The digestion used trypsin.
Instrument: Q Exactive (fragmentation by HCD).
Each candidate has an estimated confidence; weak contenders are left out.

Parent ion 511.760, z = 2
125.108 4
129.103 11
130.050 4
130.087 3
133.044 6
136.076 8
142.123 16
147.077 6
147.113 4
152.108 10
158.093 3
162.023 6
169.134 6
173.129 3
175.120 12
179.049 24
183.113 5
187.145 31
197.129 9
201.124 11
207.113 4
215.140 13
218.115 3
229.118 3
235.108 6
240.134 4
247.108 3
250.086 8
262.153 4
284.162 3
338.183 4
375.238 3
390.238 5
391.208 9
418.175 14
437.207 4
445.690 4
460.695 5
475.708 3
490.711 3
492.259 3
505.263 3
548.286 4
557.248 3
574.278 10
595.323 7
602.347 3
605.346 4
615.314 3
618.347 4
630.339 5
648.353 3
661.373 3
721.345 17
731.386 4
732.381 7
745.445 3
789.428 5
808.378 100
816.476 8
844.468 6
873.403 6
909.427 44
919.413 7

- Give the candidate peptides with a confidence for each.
  LTSFRPAAC(cam)
Estimated confidence: 99%

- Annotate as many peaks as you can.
  133.044 immonium C(cam)
179.049 y1
187.145 a2
197.129 b2-H2O
207.113 int SF-CO
215.140 b2
235.108 int SF
240.134 int PAA
250.086 y2
284.162 b3-H2O
391.208 int SFR
418.175 y4
492.259 int TSFR
557.248 y5-NH3
574.278 y5
605.346 b5
721.345 y6
808.378 y7
816.476 a8
844.468 b8
909.427 y8

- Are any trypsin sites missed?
  No, none.

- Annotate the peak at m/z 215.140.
  What appears at m/z 215.140 is b2, namely the first 2 residues (LT), charge 1+.